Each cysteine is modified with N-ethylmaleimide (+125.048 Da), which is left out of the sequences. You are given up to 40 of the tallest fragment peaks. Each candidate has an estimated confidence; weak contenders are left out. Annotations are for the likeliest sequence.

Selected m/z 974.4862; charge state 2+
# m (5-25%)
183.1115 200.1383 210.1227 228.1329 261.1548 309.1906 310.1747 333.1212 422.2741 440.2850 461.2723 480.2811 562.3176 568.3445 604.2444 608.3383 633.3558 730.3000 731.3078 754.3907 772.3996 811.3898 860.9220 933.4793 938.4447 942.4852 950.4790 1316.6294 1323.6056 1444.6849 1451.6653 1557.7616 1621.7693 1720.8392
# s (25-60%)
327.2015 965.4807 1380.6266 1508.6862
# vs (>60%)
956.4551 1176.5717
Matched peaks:
a_2	200.1383
b_2-H2O	210.1227
b_2	228.1329
y_2	261.1548
b_3-H2O	309.1906
b_3-NH3	310.1747
b_3	327.2015
internal-GAGM(+15.99)	333.1212
b_4-H2O	422.2741
b_4	440.2850
y_4	461.2723
b_5-NH3	480.2811
y_5	562.3176
b_6	568.3445
b_7-NH3	608.3383
y_6	633.3558
b_8-H2O	754.3907
b_8	772.3996
y_16^2	811.3898
y_17^2	860.9220
p-CH4SO^2	942.4852
y_9	950.4790
p-H2O^2	965.4807
y_11	1176.5717
y_13-CH4SO	1316.6294
y_12	1323.6056
y_13	1380.6266
y_15-CH4SO	1444.6849
y_14	1451.6653
y_15	1508.6862
y_16-CH4SO	1557.7616
y_16	1621.7693
y_17	1720.8392
First choice: QVVLGAGM(+15.99)PESTEATTVNK
Confidence: almost certain, 99%
Close rivals: none
Modified residues: oxidation on M8
Molecular formula: C81H138N22O31S
Calculated mass: 1946.9619 Da
Mass error: -2.1 ppm
Bond coverage: 12 of 18
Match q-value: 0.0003
Residues whose order the peaks leave open: Q1-V2, P9-E10, S11-E13, T16-V17, N18-K19

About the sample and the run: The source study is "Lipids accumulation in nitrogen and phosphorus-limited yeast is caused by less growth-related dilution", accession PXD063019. Organisms in this study: Yarrowia lipolytica and Rhodotorula toruloides. Proteins were cut into peptides with trypsin. Fragmentation | HCD.